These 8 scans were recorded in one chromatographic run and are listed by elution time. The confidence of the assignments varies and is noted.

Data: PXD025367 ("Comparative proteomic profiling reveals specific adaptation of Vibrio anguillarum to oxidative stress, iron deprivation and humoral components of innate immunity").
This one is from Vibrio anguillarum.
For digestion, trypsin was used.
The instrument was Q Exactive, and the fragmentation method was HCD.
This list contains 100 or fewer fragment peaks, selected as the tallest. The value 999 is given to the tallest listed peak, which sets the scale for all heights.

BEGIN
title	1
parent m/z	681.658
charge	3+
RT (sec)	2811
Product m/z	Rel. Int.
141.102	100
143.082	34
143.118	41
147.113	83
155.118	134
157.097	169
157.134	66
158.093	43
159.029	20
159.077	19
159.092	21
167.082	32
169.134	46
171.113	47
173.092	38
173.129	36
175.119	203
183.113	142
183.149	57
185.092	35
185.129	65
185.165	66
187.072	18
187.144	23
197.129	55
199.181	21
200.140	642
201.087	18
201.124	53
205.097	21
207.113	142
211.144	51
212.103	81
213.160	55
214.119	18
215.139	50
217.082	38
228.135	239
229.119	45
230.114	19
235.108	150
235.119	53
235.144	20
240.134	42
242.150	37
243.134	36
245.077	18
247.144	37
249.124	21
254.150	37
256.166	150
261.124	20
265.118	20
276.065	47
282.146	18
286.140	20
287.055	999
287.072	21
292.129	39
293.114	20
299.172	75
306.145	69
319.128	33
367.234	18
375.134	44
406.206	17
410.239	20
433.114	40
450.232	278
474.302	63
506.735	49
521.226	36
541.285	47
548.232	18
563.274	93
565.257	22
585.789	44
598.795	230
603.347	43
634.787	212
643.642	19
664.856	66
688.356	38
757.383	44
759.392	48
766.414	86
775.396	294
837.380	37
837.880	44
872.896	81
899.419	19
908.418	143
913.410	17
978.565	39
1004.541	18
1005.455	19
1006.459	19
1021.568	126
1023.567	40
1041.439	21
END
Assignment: NIAAMGLYPAIDPLDSTSR, carrying a calcium ion in place of two protons (+37.947 Da) at an undetermined site, uncertain
Fragment ions: 200.140 = a2+, 775.396 = y7+, 450.232 = y4+, 228.135 = b2+, 175.119 = y1+, 256.166 = int(IAA), 908.418 = y17++, 872.896 = y16++, 299.172 = b3+, 837.880 = y15++ M+1, 757.383 = y7-H2O+, 158.093 = y1-NH3+, 837.380 = y15++, 521.226 = y9++, 565.257 = y5+, 899.419 = y17-H2O++, 643.642 = y18+++, 548.232 = y5-NH3+, 282.146 = b3-NH3+

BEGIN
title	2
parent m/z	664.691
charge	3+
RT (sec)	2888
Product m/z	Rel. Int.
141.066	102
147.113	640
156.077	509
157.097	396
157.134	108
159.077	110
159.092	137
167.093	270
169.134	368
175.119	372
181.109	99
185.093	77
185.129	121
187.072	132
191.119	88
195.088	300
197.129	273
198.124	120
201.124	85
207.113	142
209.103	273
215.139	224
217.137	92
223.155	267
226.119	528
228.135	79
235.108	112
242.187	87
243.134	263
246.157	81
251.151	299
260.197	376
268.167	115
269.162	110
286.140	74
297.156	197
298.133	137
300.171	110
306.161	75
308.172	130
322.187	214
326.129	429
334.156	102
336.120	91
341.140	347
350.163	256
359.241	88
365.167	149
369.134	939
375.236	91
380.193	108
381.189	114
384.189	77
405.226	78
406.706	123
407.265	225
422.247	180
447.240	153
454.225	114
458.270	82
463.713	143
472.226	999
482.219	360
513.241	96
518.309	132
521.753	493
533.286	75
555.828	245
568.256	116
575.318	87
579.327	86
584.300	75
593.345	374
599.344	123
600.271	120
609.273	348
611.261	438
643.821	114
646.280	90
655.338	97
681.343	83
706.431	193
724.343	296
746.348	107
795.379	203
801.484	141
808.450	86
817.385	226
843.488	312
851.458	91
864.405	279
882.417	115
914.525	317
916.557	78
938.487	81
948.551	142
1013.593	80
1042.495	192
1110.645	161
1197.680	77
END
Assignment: [+43.0058]-MGHIELASPVAHIWFLK, probable
Fragment ions: 369.134 = b3+, 147.113 = y1+, 611.261 = b5+, 260.197 = y2+, 593.345 = y4+, 482.219 = b4+, 341.140 = a3+, 914.525 = y7+, 843.488 = y6+, 724.343 = b6+, 864.405 = b8-H2O+, 555.828 = y9++, 407.265 = y3+, 322.187 = int(AHI), 795.379 = b7+, 706.431 = y5+, 422.247 = y6++, 1110.645 = y9+, 447.240 = int(IWF), 159.092 = imm. W, 518.309 = int(PVAHI), 308.172 = int(GHI), 599.344 = y10++, 268.167 = int(PVA), 882.417 = b8+, 643.821 = b12++, 454.225 = a4+, 380.193 = int(HIE), 242.187 = y2-H2O+, 1013.593 = y8+, 405.226 = int(PVAH), 1197.680 = y10+, 584.300 = int(HIWF)

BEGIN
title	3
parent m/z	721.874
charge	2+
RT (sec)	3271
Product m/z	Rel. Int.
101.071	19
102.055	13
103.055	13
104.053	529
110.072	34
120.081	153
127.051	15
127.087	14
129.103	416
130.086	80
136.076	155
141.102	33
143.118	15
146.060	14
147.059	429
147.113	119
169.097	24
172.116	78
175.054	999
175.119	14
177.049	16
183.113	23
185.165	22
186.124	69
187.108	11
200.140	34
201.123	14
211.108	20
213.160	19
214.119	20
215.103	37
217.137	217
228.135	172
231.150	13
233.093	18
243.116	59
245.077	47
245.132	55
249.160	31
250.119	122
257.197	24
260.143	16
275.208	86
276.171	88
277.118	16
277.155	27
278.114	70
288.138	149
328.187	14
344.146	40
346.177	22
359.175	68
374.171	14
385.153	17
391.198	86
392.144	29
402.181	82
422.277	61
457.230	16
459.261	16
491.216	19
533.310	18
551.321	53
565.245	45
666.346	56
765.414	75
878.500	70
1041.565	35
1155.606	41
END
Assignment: [+43.0058]-MINYLVDEFKK, probable
Fragment ions: 175.054 = b1+, 104.053 = imm. M, 147.059 = a1+, 129.103 = y1-H2O+, 228.135 = int(IN), 136.076 = imm. Y, 120.081 = imm. F, 288.138 = b2+, 250.119 = int(NY-CO), 147.113 = y1+, 276.171 = int(FK), 391.198 = int(INY), 275.208 = y2+, 402.181 = b3+, 130.086 = y1-NH3+, 765.414 = y6+, 878.500 = y7+, 278.114 = int(NY), 422.277 = y3+, 666.346 = y5+, 551.321 = y4+, 245.077 = int(DE), 565.245 = b4+, 1155.606 = y9+, 344.146 = int(VDE), 215.103 = int(VD), 1041.565 = y8+, 200.140 = int(IN-CO), 249.160 = int(YL-CO), 392.144 = int(DEF), 277.155 = int(YL), 257.197 = y2-H2O+, 185.165 = int(LV-CO), 491.216 = int(VDEF), 213.160 = int(LV), 533.310 = y4-H2O+, 385.153 = b3-NH3+, 457.230 = int(LVDE), 260.143 = a2+, 277.118 = int(EF), 328.187 = int(LVD), 102.055 = imm. E, 187.108 = int(VD-CO)

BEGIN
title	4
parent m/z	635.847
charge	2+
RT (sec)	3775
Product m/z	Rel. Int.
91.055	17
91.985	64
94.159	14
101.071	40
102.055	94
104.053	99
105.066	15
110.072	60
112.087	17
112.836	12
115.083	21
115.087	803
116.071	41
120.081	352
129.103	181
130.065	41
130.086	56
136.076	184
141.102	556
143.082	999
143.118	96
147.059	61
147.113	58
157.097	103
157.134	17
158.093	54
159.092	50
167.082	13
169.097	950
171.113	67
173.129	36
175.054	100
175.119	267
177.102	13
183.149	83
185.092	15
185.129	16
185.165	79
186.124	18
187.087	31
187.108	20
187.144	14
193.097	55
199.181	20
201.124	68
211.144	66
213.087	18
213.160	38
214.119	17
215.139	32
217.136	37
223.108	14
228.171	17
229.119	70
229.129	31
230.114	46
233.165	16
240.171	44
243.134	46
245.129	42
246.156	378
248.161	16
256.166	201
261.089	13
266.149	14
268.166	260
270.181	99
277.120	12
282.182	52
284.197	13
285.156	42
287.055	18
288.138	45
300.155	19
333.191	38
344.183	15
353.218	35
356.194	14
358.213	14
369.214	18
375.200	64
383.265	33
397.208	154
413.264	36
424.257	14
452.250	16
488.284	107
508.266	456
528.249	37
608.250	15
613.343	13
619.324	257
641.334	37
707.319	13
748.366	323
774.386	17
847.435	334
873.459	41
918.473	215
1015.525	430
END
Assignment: [+43.0058]-VLPAVEMLEAR, probable
Fragment ions: 143.082 = b1+, 169.097 = int(PA), 115.087 = a1+, 141.102 = int(PA-CO), 508.266 = y9++, 1015.525 = y9+, 246.156 = y2+, 847.435 = y7+, 748.366 = y6+, 175.119 = y1+, 268.166 = int(PAV), 619.324 = y5+, 918.473 = y8+, 256.166 = b2+, 397.208 = int(PAVE), 488.284 = y4+, 104.053 = imm. M, 143.118 = int(AV-CO), 102.055 = imm. E, 183.149 = int(LP-CO), 229.119 = int(VE), 201.124 = int(VE-CO), 171.113 = int(AV), 211.144 = int(LP), 375.200 = y3+, 158.093 = y1-NH3+, 282.182 = int(LPA), 243.134 = int(LE), 528.249 = int(PAVEM), 641.334 = int(PAVEML), 353.218 = b3+, 215.139 = int(LE-CO), 229.129 = y2-NH3+, 300.155 = int(AVE), 112.087 = imm. R-NH3, 228.171 = a2+, 424.257 = b4+, 261.089 = int(EM)

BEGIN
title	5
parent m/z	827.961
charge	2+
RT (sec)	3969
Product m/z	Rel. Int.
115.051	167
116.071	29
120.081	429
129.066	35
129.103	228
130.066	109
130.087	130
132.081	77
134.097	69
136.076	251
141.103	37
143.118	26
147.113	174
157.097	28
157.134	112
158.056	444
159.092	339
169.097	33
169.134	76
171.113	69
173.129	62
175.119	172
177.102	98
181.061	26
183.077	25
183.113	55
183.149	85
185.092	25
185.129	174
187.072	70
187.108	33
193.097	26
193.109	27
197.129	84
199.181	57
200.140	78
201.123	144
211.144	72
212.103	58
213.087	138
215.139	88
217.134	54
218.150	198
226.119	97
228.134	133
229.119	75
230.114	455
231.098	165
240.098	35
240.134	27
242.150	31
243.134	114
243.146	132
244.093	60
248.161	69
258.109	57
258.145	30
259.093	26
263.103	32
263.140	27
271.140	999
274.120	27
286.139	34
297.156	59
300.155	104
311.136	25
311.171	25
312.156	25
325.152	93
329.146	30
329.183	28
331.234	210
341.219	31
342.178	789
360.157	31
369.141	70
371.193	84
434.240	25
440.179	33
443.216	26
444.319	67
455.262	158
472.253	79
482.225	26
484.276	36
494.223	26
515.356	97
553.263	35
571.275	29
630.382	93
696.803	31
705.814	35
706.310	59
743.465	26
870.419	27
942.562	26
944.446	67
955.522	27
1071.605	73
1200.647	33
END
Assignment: [+43.0058]-NLALEEQAIDAIIAK, probable
Fragment ions: 271.140 = b2+, 342.178 = b3+, 158.056 = b1+, 129.103 = y1-H2O+, 331.234 = y3+, 218.150 = y2+, 147.113 = y1+, 455.262 = b4+, 201.123 = y2-NH3+, 243.146 = a2+, 130.087 = y1-NH3+, 300.155 = int(AID), 515.356 = y5+, 325.152 = b3-NH3+, 630.382 = y6+, 371.193 = int(AIDA), 200.140 = y2-H2O+, 1071.605 = y10+, 444.319 = y4+, 1200.647 = y11+, 329.146 = int(EQA), 743.465 = y7+, 942.562 = y9+, 443.216 = int(ALEE), 311.136 = int(EQA-H2O)

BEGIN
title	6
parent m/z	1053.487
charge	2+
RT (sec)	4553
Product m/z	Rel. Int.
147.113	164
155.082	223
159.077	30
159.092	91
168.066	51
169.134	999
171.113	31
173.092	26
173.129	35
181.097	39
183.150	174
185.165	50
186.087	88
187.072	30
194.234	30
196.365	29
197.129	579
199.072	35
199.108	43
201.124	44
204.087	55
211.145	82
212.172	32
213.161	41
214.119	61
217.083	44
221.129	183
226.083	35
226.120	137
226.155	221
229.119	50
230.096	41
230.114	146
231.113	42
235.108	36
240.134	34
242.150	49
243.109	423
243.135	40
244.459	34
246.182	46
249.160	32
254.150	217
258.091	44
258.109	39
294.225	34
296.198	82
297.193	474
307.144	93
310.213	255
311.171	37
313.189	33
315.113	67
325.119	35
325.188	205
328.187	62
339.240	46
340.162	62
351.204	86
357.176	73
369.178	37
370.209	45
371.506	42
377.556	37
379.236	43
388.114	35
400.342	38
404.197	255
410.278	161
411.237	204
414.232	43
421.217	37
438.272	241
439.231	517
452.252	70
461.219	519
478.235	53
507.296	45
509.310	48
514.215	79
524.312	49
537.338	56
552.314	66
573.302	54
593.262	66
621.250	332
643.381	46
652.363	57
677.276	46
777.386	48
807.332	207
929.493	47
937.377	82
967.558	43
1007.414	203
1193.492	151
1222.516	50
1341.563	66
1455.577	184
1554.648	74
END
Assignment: [+43.0058]-AAGPVLVDFWAEWC[+57.0215]GPC[+57.0215]K, probable
Fragment ions: 461.219 = y4+, 439.231 = b5+, 243.109 = b3+, 621.250 = y5+, 310.213 = int(PVL), 404.197 = y3+, 254.150 = int(GPV), 807.332 = y6+, 325.188 = int(AGPV), 411.237 = a5+, 1007.414 = y8+, 1455.577 = y11+, 147.113 = y1+, 1193.492 = y9+, 226.120 = int(AGP), 307.144 = y2+, 159.092 = imm. W, 186.087 = b2+, 1554.648 = y12+, 315.113 = int(C[+57.0215]GP), 552.314 = b6+, 340.162 = b4+, 328.187 = int(LVD), 524.312 = int(PVLVD), 421.217 = b5-H2O+

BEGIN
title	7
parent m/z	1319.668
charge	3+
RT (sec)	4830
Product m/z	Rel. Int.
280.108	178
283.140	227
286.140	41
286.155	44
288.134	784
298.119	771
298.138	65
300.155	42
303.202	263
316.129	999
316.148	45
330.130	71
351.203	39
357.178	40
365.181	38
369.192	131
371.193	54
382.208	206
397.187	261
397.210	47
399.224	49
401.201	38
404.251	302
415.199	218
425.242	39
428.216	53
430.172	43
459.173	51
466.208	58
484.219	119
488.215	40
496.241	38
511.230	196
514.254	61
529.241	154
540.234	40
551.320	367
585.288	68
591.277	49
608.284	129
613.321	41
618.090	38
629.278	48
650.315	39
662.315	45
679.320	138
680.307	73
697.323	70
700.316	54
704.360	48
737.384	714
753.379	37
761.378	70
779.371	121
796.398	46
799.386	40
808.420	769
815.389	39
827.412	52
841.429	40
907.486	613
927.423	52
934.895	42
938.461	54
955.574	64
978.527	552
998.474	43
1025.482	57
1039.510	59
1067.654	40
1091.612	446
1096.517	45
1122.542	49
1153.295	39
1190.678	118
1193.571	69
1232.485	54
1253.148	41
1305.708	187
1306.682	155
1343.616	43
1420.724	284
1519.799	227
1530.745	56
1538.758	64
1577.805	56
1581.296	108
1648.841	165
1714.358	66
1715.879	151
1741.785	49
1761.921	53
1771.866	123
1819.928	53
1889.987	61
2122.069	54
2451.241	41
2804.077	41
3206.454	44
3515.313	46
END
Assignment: EWVNPAVTTDELTHQITMAGLEVDDVLAVAGEFTGVK at M+1, favoured; alternatively EWVNPAVTTDELTHQ[+0.9840]ITMAGLEVDDVLAVAGEFTGVK, outside chance
Either deamidation, or the instrument picked a heavier isotope.
Fragment ions under the best match: 316.129 = b2+, 288.134 = a2+, 298.119 = b2-H2O+, 808.420 = y8+, 737.384 = y7+, 907.486 = y9+, 978.527 = y10+, 1091.612 = y11+, 551.320 = y5+, 404.251 = y4+, 1420.724 = y14+, 303.202 = y3+, 397.187 = b3-H2O+, 1519.799 = y15+, 283.140 = int(NPA), 415.199 = b3+, 382.208 = int(VNPA), 511.230 = b4-H2O+, 1305.708 = y13+, 1648.841 = y16+, 529.241 = b4+, 679.320 = b6-H2O+, 369.192 = y7++, 608.284 = b5-H2O+, 779.371 = b7-NH3+, 1190.678 = y12+, 680.307 = b6-NH3+, 330.130 = int(VDD), 697.323 = b6+, 585.288 = int(PAVTTD), 1714.358 = y33++, 1889.987 = y19+, 1025.482 = b18-NH3++, 371.193 = int(AGLE), 2122.069 = y21+, 1761.921 = y17+, 459.173 = int(EVDD), 399.224 = int(GLEV), 796.398 = b7+, 286.155 = int(WV), 300.155 = int(GLE), 357.178 = int(VAGE)

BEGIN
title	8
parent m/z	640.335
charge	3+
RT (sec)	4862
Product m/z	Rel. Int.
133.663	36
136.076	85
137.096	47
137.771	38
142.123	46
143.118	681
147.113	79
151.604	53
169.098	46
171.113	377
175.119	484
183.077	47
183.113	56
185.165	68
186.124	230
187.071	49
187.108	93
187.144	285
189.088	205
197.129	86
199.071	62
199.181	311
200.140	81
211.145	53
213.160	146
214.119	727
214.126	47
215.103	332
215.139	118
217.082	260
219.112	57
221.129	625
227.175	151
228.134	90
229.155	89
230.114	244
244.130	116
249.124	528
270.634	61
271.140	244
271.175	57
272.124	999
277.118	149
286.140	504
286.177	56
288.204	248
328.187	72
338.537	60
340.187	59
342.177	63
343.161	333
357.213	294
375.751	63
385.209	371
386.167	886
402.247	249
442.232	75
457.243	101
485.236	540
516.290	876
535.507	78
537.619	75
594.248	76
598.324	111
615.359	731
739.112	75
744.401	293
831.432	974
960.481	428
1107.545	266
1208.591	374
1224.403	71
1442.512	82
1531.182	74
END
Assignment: [+43.0058]-GIGDVLITFESEVNNIR, probable
Fragment ions: 272.124 = int(GDV), 831.432 = y7+, 386.167 = b4+, 516.290 = y4+, 615.359 = y5+, 214.119 = b2+, 143.118 = int(IG-CO), 221.129 = int(TF-CO), 485.236 = b5+, 249.124 = int(TF), 286.140 = int(IGD), 175.119 = y1+, 960.481 = y8+, 171.113 = int(IG), 1208.591 = y10+, 385.209 = int(IGDV), 343.161 = int(EVN), 215.103 = int(DV), 199.181 = int(LI-CO), 744.401 = y6+, 187.144 = int(IT-CO), 1107.545 = y9+, 217.082 = int(ES), 402.247 = y3+, 288.204 = y2+, 271.140 = b3+, 186.124 = a2+, 189.088 = int(ES-CO), 227.175 = int(LI), 277.118 = int(FE), 213.160 = int(VL), 215.139 = int(IT), 598.324 = b6+, 457.243 = a5+, 187.108 = int(DV-CO), 228.134 = int(NI), 197.129 = int(IT-H2O), 200.140 = int(NI-CO), 328.187 = int(DVL), 185.165 = int(VL-CO), 342.177 = int(NNI), 199.071 = int(ES-H2O), 271.175 = y2-NH3+